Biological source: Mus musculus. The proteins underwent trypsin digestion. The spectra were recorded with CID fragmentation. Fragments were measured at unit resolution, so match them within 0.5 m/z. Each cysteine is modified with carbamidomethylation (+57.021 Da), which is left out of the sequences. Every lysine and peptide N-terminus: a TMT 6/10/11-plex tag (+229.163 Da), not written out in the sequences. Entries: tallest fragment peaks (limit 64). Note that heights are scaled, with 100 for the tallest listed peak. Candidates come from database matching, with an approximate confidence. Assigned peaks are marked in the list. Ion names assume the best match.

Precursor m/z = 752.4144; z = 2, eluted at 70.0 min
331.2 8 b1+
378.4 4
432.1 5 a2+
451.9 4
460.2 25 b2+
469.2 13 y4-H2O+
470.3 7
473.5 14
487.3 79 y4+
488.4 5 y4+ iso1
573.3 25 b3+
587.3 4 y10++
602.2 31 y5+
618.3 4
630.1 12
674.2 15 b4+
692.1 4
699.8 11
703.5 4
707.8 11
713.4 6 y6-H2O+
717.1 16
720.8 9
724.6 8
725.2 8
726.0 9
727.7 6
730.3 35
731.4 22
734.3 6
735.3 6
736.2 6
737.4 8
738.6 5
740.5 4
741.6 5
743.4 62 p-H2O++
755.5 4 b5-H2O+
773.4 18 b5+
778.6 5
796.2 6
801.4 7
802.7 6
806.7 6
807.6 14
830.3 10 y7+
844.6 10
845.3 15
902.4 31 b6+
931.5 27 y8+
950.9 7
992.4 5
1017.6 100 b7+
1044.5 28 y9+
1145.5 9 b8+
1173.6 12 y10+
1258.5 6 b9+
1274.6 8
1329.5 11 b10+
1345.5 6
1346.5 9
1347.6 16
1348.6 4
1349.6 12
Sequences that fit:
1. TEITVEDQLAR (99%)
Mods: only the fixed ones
Elemental formula: C61[13C]4H111N16[15N]O23
Calculated monoisotopic mass: 1502.8143 Da
Share of listed intensity explained: 59%
Bond coverage: 10 of 10
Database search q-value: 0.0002
Source protein: Non-selective voltage-gated ion channel VDAC1 (Vdac1, Q60932)
Residues: 96-106
Organism: Mus musculus
Stretches of unproven order: none